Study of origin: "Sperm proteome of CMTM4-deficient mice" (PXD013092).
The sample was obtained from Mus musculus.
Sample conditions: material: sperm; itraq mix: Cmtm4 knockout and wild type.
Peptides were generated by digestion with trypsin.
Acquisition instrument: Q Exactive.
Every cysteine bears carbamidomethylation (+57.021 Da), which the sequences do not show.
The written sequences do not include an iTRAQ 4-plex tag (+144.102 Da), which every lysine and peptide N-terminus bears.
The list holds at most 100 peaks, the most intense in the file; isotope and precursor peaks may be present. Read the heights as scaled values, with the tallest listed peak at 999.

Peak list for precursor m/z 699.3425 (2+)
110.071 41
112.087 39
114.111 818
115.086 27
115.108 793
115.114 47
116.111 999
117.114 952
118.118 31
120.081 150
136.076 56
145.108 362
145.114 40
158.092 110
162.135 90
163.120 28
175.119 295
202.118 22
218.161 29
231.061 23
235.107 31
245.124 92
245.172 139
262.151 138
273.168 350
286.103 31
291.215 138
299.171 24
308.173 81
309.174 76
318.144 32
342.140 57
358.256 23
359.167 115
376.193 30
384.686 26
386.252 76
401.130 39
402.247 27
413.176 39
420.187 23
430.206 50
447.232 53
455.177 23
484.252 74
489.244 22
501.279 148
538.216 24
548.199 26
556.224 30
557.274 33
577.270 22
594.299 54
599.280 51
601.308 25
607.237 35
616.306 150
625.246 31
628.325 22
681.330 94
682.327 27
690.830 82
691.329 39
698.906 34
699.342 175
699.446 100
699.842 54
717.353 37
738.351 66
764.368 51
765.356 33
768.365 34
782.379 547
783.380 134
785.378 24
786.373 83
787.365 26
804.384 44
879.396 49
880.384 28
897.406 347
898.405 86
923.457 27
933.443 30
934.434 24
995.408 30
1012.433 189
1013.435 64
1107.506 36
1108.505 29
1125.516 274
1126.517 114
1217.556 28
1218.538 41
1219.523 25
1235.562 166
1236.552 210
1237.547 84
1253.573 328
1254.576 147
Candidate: QLDDTSFANSR, probability 0.99
Elemental formula: C55[13C]3H92N17[15N]O22 | Matched intensity: 78% | Bond coverage: 10 of 10 | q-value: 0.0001 | Source protein: Fatty acid synthase (Fasn, P19096) | Residues: 1707-1717 | Species: Mus musculus | Measured neutral mass: 1396.670 Da | Specificity: one end was not made by the enzyme | Order taken from the database: none
Fragment ions:
- y1, 175.12
- y2, 262.15
- y3, 376.19
- y4, 447.23
- y5, 594.30
- y6, 681.33
- y7, 782.38
- y8, 897.41
- y9, 1012.43
- y10, 1125.52
- b1, 273.17
- b2, 386.25
- b3, 501.28
- b4, 616.31
- b5, 717.35
- b6, 804.38
- y1-17, 158.09
- y2-17, 245.12
- y3-17, 359.17
- y4-17, 430.21
- y5-17, 577.27
- y7-18, 764.37
- y7-17, 765.36
- y8-18, 879.40
- y8-17, 880.38
- y9-17, 995.41
- y10-18, 1107.51
- b3-17, 484.25
- b4-17, 599.28
- b6-18, 786.37
- b6-17, 787.37
- b7-18, 933.44
- b7-17, 934.43
- a1, 245.17
- a2, 358.26
- parent-17(2+), 690.83
- parent(2+), 699.34
- internal-DD, 231.06
- internal-SF, 235.11
- internal-SFAN, 420.19
- imm R-17, 112.09
- imm F, 120.08
- cleaved tag, 145.11
- reporter ion, 114.11
- reporter ion, 115.11
- reporter ion, 115.11
- reporter ion, 116.11
- reporter ion, 117.11
- reporter ion+i, 118.12
- y6+i, 682.33
- parent-17(2+)+i, 691.33
- parent(2+)+i, 699.84
- y7+i, 783.38
- y8+i, 898.41
- y9+i, 1013.44
- y10-18+i, 1108.51
- y10+i, 1126.52